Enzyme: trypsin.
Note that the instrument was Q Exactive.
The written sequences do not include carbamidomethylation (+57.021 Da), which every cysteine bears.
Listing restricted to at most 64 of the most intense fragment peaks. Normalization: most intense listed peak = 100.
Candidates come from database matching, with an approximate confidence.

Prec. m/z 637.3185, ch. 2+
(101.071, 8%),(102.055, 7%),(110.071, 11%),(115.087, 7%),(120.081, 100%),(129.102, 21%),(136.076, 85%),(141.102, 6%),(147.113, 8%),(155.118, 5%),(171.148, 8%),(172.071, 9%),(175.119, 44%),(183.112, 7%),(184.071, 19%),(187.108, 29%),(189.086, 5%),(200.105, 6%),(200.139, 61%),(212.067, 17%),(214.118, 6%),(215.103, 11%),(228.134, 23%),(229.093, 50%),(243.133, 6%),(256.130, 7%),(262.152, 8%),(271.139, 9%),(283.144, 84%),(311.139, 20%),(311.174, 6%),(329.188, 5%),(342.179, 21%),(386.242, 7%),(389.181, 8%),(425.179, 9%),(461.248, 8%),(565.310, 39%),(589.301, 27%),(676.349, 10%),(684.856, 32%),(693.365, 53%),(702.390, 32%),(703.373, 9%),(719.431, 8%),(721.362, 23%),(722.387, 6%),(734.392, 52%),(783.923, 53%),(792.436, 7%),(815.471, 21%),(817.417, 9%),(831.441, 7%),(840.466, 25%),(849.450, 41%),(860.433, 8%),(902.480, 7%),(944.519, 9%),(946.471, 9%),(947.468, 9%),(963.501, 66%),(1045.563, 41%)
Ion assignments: 175.119 -> y1 +R, 262.152 -> y2 +S, 565.310 -> y5 +GFV, 693.365 -> y6 +Q, 792.436 -> y7 +V, 849.450 -> y8 +G, 963.501 -> y9 +N, 311.139 -> b2 +FY, 425.179 -> b3 +N, 676.349 -> y6-NH3, 831.441 -> y8-H2O, 946.471 -> y9-NH3, 283.144 -> a2, 172.071 -> int NG, 187.108 -> int VS, 271.139 -> int NGV, 342.179 -> int GVQG, 101.071 -> immonium Q, 120.081 -> immonium F, 136.076 -> immonium Y, 947.468 -> y9-NH3 isotope
Proposed sequence: FYNGVQGFVSR, 0.99
Monoisotopic mass: 1272.6251 Da
Precursor mass error: -2.1 ppm
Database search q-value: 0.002
Observed mass: 1272.622 Da
Likely interfering peptide: NITEIIQASGAR/2 at m/z 636.85, with 228.134 -> b2, 461.248 -> y5, 589.301 -> y6, 702.390 -> y7, 815.471 -> y8, 944.519 -> y9, 1045.563 -> y10